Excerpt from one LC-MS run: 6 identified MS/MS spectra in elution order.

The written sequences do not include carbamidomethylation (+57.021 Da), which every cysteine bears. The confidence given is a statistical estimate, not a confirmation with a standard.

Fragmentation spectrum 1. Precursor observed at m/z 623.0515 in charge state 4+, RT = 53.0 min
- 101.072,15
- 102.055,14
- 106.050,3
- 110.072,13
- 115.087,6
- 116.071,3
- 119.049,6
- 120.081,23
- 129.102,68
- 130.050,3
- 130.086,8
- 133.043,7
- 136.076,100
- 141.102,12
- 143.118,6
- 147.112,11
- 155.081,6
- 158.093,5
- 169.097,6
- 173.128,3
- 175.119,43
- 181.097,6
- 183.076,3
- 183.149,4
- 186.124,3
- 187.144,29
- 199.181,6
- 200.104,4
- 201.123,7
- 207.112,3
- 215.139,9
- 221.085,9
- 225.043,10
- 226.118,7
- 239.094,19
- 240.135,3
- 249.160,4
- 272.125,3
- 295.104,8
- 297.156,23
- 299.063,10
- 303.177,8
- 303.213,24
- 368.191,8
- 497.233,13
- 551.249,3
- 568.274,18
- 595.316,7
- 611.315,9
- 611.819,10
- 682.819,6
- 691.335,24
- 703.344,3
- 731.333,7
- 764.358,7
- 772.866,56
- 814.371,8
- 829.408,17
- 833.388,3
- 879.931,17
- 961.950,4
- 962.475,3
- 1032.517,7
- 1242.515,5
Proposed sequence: PAQAEAYTIYCQNRVEYEKR
How sure: 0.99
Bond coverage: 13 of 19 | Neutral mass: 2488.177 Da | Order not fixed by the main ion series: P1-A2, Q12-E16, Y17-E18
Matched peaks:
  101.072 Imm-Q
  102.055 Imm-E
  133.043 Imm-C(cam)
  136.076 Imm-Y
  141.102 a2
  158.093 y1-NH3
  169.097 b2
  175.119 y1
  187.144 internal TI-CO
  200.104 internal AQ
  215.139 internal TI
  272.125 internal AEA
  297.156 b3
  303.213 y2
  368.191 b4
  497.233 b5
  551.249 b6-NH3
  568.274 b6
  595.316 y4
  611.315 y9 2+
  611.819 y9 2+ isotope
  682.819 y10-NH3 2+
  691.335 y10 2+
  703.344 a7
  731.333 b7
  764.358 y11-NH3 2+
  772.866 y11 2+
  814.371 b8-H2O
  829.408 y12 2+
  879.931 y13 2+

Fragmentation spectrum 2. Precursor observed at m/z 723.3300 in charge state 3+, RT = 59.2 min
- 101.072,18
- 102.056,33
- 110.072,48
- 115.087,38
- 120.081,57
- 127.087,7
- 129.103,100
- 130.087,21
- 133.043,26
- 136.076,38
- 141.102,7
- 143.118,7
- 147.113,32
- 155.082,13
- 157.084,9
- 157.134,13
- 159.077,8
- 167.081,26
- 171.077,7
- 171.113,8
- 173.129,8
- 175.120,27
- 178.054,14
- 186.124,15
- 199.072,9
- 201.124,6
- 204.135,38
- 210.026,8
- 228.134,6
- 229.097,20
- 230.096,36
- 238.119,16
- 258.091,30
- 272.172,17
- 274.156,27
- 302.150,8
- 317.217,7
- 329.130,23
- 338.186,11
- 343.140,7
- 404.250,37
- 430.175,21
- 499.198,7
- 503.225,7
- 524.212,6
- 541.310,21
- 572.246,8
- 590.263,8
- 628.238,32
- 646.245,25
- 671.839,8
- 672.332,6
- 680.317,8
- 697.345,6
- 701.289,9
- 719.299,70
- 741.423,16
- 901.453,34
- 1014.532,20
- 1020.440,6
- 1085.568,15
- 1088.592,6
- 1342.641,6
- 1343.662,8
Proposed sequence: [Carbamyl]-M[Oxidation]AFGGSSEPCALCSLHSIGK
How sure: 0.90
Bond coverage: 10 of 19 | Neutral mass: 2166.968 Da | Order not fixed by the main ion series: M1-E8, P9-C10, S14-L15
Matched peaks:
  102.056 Imm-E
  110.072 Imm-H
  120.081 Imm-F
  129.103 y1-H2O
  130.087 y1-NH3
  133.043 Imm-C(cam)
  147.113 y1
  186.124 y2-H2O
  204.135 y2
  317.217 y3
  404.250 y4
  541.310 y5
  671.839 y12 2+
  741.423 y7
  901.453 y8
  1014.532 y9
  1085.568 y10
  1342.641 y12

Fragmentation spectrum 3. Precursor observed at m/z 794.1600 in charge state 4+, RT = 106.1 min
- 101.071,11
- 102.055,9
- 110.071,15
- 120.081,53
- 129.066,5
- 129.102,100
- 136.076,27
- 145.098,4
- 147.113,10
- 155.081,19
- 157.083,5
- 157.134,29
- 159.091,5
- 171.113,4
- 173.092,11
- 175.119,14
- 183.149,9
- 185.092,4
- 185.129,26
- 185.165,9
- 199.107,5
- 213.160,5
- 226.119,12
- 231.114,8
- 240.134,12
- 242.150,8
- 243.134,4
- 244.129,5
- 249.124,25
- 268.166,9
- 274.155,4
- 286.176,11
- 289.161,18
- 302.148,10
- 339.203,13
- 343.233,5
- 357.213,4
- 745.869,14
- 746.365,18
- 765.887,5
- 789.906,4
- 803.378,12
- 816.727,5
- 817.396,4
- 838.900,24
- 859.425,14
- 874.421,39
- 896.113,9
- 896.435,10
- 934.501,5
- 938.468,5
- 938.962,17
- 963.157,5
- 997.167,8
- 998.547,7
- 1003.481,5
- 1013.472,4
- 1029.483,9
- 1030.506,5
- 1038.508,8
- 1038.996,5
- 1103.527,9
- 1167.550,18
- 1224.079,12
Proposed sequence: LATALQKLEEAEKAADESERGMKVIESRA
How sure: 0.90
Bond coverage: 12 of 28 | Neutral mass: 3172.611 Da | Order not fixed by the main ion series: L5-Q6, L8-E9, K13-D16, E17-M22, K23-A29
Matched peaks:
  157.134 a2
  185.129 b2
  268.166 y7 3+
  286.176 b3
  339.203 b4-H2O
  357.213 b4
  746.365 y13 2+
  765.887 y28 4+
  789.906 prec-NH3 4+
  816.727 y22 3+
  859.425 y23 3+
  938.962 y17 2+
  997.167 y27 3+
  1003.481 y18 2+
  1030.506 y19-NH3 2+
  1038.996 y19 2+
  1103.527 y20 2+

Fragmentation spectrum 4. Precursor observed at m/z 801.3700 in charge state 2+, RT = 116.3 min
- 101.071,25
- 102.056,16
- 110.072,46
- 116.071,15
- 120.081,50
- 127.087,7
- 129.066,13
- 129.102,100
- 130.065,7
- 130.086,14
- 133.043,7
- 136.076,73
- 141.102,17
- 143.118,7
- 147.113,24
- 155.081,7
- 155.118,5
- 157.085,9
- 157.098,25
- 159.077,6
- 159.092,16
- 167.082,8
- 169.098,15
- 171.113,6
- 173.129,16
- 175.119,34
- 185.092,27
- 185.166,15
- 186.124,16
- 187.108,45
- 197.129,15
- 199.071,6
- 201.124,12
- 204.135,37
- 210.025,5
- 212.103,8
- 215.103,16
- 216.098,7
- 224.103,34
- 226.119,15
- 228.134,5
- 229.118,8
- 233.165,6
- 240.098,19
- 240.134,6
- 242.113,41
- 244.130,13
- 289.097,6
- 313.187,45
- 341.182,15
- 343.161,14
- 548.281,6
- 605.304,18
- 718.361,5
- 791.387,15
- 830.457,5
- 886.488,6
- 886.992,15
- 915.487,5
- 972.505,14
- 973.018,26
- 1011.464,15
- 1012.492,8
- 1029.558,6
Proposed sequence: PSGVSYGYWGCAIGK
How sure: 0.90
Bond coverage: 9 of 14 | Neutral mass: 1600.725 Da | Order not fixed by the main ion series: P1-S2, S5-Y6, G7-Y8, C11-I13
Matched peaks:
  129.102 y1-H2O
  130.086 y1-NH3
  133.043 Imm-C(cam)
  136.076 Imm-Y
  147.113 y1
  157.098 a2
  159.092 Imm-W
  167.082 b2-H2O
  185.092 b2
  186.124 y2-H2O
  187.108 y2-NH3
  204.135 y2
  224.103 b3-H2O
  226.119 internal SGV-H2O
  242.113 b3
  244.130 internal SGV
  289.097 internal GCA
  313.187 a4
  341.182 b4
  548.281 y5
  605.304 y6
  791.387 y7
  1011.464 y9

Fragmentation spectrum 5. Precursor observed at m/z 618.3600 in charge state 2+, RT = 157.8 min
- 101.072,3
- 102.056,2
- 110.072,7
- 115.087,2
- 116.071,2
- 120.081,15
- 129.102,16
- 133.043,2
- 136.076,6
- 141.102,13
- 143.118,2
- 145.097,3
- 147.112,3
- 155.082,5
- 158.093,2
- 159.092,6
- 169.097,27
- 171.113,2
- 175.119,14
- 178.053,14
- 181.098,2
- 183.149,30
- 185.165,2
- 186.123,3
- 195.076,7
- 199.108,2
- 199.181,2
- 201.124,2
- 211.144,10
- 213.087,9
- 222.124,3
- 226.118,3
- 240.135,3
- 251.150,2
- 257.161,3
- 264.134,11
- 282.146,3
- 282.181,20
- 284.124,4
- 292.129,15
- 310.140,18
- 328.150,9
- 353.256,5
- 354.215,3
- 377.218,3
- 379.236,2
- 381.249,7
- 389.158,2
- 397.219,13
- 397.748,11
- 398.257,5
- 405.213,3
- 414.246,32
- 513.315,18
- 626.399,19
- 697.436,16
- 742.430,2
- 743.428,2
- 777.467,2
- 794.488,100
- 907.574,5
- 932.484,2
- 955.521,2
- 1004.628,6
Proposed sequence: [Carbamyl]-STPLPAIVPAAR
How sure: 0.99
Bond coverage: 8 of 11 | Neutral mass: 1234.705 Da | Order not fixed by the main ion series: S1-T2, P9-A11
Matched peaks:
  141.102 internal PA-CO
  158.093 y1-NH3
  169.097 internal PA
  171.113 internal TP-CO
  175.119 y1
  181.098 internal TP-H2O
  183.149 internal PL-CO
  199.108 internal TP
  211.144 internal PL
  240.135 internal PAA
  282.181 internal LPA
  379.236 internal PLPA
  381.249 internal PAIV
  397.219 y4-NH3
  397.748 y8 2+
  414.246 y4
  513.315 y5
  626.399 y6
  697.436 y7
  777.467 y8-NH3
  794.488 y8
  907.574 y9
  1004.628 y10

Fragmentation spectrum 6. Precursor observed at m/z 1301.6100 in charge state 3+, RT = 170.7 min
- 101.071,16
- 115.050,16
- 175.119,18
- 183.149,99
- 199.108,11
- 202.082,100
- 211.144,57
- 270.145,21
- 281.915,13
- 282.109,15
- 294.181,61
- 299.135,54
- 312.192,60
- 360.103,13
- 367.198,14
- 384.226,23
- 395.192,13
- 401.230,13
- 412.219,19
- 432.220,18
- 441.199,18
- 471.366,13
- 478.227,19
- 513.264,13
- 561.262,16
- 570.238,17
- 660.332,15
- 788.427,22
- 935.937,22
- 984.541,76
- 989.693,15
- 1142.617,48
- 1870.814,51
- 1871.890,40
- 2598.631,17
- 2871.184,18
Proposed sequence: SNPLTSSQPIDDEIYEELPEEEEDSAPVKVEEQR selected as M+1
How sure: 0.90
Bond coverage: 12 of 33 | Neutral mass: 3901.808 Da (M+1 peak) | Order not fixed by the main ion series: S1-N2, S6-L18, P19-D24, S25-A26, P27-V28, E32-Q33
Matched peaks:
  101.071 Imm-Q
  175.119 y1
  183.149 internal PL-CO
  202.082 b2
  211.144 internal PL
  282.109 b3-NH3
  294.181 internal PLT-H2O
  299.135 b3
  312.192 internal PLT
  360.103 internal DDE
  384.226 a4
  395.192 b4-NH3
  412.219 b4
  432.220 y3
  441.199 internal PIDD
  513.264 b5
  561.262 y4
  570.238 internal PIDDE
  660.332 y5
  788.427 y6
  935.937 y16 2+
  984.541 y8
  1142.617 y10

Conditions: Sample origin: Homo sapiens. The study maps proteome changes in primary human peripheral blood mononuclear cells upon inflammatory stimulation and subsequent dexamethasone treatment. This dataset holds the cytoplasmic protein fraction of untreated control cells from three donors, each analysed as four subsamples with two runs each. Fragment ions were generated by HCD.